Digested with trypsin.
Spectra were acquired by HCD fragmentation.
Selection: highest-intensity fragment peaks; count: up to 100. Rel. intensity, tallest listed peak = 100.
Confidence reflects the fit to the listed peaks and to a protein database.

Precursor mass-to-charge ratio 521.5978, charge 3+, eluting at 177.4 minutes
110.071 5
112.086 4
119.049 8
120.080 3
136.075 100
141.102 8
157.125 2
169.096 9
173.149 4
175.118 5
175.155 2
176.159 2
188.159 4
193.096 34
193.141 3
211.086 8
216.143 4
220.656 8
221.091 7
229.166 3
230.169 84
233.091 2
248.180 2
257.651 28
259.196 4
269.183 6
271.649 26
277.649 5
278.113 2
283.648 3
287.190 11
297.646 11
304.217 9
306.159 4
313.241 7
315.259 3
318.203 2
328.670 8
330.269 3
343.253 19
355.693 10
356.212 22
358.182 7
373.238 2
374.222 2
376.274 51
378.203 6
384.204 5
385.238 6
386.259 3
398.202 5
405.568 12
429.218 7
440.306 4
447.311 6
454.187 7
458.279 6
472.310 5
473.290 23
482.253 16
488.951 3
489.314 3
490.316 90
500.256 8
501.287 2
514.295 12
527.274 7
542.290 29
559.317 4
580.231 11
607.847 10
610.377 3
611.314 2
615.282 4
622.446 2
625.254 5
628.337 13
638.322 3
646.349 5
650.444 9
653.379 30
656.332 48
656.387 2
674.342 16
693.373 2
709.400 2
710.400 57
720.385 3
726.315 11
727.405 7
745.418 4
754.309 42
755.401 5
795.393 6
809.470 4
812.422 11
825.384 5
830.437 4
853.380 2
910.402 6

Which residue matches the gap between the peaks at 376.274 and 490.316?
The spacing of 114.042 matches asparagine (N), whose residue mass is 114.043.

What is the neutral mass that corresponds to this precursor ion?
Neutral mass = 3 × (m/z − 1.00728) = 1561.772 Da.

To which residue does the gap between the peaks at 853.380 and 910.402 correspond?
The match is glycine (G): gap 57.022, residue mass 57.021.

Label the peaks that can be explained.
376.274 y1 | 490.316 y2 | 653.379 y3 | 710.400 y4 | 809.470 y5 | 287.190 b1 | 454.187 b2 | 754.309 b4 | 853.380 b5 | 910.402 b6 | 473.290 y2-NH3 | 693.373 y4-NH3 | 356.212 b2-H3PO4 | 542.290 b3-H3PO4 | 656.332 b4-H3PO4 | 755.401 b5-H3PO4 | 812.422 b6-H3PO4 | 259.196 a1 | 726.315 a4 | 825.384 a5 | 193.096 internal GY-CO | 221.091 internal GY | 278.113 internal YN | 136.075 immonium Y | 230.169 cleaved tag

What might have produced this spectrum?
(tmt)-GS(ph)WNVGYNK(tmt) (confident)